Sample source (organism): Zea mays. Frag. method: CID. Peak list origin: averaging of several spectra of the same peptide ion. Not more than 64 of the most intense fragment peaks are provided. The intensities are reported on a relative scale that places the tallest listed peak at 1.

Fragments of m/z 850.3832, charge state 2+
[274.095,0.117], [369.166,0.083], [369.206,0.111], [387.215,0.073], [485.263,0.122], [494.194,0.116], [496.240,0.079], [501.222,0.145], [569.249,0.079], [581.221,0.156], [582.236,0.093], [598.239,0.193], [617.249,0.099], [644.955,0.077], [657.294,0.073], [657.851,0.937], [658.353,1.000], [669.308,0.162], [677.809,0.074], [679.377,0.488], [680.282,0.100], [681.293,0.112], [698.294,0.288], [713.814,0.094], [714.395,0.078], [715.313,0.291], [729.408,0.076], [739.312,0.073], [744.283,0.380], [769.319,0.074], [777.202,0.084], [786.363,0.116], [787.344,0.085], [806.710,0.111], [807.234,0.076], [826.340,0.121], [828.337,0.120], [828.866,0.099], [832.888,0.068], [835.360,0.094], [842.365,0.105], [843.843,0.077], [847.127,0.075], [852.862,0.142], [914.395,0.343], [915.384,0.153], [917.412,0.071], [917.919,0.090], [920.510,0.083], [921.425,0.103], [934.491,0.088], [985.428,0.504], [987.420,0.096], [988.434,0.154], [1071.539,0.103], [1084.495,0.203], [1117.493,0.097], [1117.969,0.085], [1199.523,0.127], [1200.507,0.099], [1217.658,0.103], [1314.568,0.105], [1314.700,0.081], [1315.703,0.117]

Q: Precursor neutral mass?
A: 1698.752 Da, found by subtracting 1.00728 from the m/z and multiplying the difference by 2.

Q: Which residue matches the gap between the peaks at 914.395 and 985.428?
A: The gap is 71.033, which matches alanine (A), residue mass 71.037.

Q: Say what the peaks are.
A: 494.194 -> y4, 581.221 -> y5, 744.283 -> y6, 914.395 -> y8, 985.428 -> y9, 1084.495 -> y10, 1199.523 -> y11, 657.294 -> y12²⁺, 713.814 -> y13²⁺, 274.095 -> b3, 501.222 -> b5, 715.313 -> b7, 786.363 -> b8, 680.282 -> y6-CH4SO, 921.425 -> y9-CH4SO, 369.166 -> b4-H2O, 598.239 -> b6-H2O, 698.294 -> b7-NH3, 769.319 -> b8-NH3, 826.340 -> b9-NH3, 915.384 -> y8+i, 1200.507 -> y11+i

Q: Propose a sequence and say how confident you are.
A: DGTLNDVAGIYSGM(+15.99)DR (99%)

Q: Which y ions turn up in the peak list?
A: y4, y5, y6, y8, y9, y10, y11, y12 and y13.

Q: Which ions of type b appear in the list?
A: b3, b5, b7 and b8.

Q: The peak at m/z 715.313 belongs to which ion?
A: m/z 715.313 = b7; the first 7 residues (DGTLNDV), charge 1+.